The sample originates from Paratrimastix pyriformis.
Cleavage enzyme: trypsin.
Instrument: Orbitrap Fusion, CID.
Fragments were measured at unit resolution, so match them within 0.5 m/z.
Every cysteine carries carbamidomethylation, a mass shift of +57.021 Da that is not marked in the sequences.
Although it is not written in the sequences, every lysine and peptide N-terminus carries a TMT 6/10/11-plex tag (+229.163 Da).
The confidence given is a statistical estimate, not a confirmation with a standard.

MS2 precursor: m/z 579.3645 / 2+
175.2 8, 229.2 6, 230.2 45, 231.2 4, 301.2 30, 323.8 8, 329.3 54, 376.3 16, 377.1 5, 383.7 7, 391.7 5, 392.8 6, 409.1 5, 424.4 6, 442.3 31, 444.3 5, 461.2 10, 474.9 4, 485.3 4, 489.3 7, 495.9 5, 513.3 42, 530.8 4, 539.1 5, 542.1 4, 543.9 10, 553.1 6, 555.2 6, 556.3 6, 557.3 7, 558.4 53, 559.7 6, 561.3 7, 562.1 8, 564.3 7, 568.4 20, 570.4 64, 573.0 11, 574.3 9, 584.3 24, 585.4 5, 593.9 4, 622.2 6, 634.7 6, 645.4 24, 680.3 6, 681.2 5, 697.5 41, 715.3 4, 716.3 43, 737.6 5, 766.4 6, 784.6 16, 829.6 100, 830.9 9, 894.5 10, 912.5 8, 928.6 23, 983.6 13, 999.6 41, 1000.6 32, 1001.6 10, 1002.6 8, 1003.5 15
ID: VLAALSQAR
How sure: 99%
Modified residues: only the fixed ones
Molecular formula: C48[13C]4H93N14[15N]O14
Share of listed intensity explained: 55%
From protein: Neuroblastoma-amplified sequence (PAPYR_3688, A0ABQ8UM75)
Residues: 669-677
Species: Paratrimastix pyriformis
Neutral mass: 1156.714 Da
Peak assignments:
mz,ion
175.2,y1+
461.2,y4+
574.3,y5+
645.4,y6+
716.3,y7+
829.6,y8+
329.3,b1+
442.3,b2+
513.3,b3+
584.3,b4+
697.5,b5+
784.6,b6+
912.5,b7+
983.6,b8+
229.2,y2-NH3+
557.3,y5-NH3+
424.4,b2-H2O+
894.5,b7-H2O+
301.2,a1+
485.3,a3+
570.4,precursor-H2O++
585.4,b4+ 13C